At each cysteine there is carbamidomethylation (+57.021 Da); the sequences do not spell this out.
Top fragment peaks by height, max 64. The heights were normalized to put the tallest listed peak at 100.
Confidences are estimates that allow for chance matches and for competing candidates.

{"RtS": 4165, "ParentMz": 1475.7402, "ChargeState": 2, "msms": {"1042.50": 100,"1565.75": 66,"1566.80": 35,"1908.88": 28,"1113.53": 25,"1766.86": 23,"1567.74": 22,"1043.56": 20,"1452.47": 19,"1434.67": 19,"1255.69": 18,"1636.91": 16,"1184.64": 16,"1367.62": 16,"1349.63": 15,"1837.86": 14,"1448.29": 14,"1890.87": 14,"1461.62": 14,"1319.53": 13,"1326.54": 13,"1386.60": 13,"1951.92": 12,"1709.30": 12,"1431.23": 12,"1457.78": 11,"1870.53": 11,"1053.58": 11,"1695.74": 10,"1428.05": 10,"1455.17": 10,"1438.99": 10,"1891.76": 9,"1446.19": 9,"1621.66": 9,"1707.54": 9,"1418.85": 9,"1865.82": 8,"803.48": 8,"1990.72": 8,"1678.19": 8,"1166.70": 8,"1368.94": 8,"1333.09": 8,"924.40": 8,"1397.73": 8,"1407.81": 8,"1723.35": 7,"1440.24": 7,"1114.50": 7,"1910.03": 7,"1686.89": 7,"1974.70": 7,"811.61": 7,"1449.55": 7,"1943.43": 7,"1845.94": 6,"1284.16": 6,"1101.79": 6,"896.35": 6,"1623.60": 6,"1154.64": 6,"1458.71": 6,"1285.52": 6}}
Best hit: SVDDLILSVGSGGGGAPAAAAAAPAAGGAAAAEEK
Confidence: 90%
Mass error: -0.7 ppm
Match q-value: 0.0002
Precursor neutral mass: 2949.466 Da
Order not shown by the fragments: S1-I6, L7-G10, S11-G15, P17-A18, P24-A26, G27-K35
Identified fragments:
- 803.48: y9
- 1042.50: y12
- 1043.56: y12 iso1
- 1113.53: y13
- 1114.50: y13 iso1
- 1154.64: y29 2+
- 1184.64: y14
- 1255.69: y15
- 1326.54: y16
- 1367.62: b16-H2O
- 1397.73: y17
- 1565.75: y19
- 1566.80: y19 iso1
- 1636.91: y20
- 1695.74: b20
- 1766.86: b21
- 1837.86: b22
- 1890.87: b23-H2O
- 1891.76: b23-H2O iso1
- 1908.88: b23
- 1910.03: b23 iso1
- 1951.92: y25

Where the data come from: Proteins were proteolysed with trypsin. Which fragmentation method? CID. Fragment tolerance: 0.5 m/z.